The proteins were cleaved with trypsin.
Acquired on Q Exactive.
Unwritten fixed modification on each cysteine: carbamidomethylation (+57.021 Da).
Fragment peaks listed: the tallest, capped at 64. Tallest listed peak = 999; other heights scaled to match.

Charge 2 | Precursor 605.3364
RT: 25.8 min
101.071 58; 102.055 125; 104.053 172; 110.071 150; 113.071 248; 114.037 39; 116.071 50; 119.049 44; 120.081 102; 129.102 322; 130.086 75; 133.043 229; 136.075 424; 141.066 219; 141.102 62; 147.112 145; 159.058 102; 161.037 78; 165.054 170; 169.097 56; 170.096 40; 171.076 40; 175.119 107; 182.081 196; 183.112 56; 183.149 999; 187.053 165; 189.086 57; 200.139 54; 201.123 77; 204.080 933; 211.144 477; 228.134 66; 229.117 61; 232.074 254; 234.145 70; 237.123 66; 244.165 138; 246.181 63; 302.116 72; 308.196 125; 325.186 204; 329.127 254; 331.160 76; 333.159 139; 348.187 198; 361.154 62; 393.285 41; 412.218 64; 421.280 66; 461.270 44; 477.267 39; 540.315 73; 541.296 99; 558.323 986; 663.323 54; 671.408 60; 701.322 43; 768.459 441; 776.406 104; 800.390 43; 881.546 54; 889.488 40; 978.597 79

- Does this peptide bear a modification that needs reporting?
  No.

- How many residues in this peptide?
  Residue count: 11.

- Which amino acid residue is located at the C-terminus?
  Lysine, symbol K.

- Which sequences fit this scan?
  CAPLPLPLNSK (secure)

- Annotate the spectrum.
  147.112 -> y1, 234.145 -> y2, 348.187 -> y3, 461.270 -> y4, 558.323 -> y5, 671.408 -> y6, 768.459 -> y7, 881.546 -> y8, 978.597 -> y9, 232.074 -> b2, 329.127 -> b3, 129.102 -> y1-H2O, 130.086 -> y1-NH3, 331.160 -> y3-NH3, 540.315 -> y5-H2O, 541.296 -> y5-NH3, 133.043 -> a1, 204.080 -> a2, 308.196 -> int PLP, 325.186 -> int PLN, 412.218 -> int PLNS, 421.280 -> int PLPL

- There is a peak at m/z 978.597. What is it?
  m/z 978.597 is identified as y9, representing the last 9 residues (PLPLPLNSK), charge 1+.

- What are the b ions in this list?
  b2 and b3.

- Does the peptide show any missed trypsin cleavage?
  None were missed.

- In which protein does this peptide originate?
  Coagulation factor XIII B chain (F13B, A0A9L0S2P1), residues 328 to 338.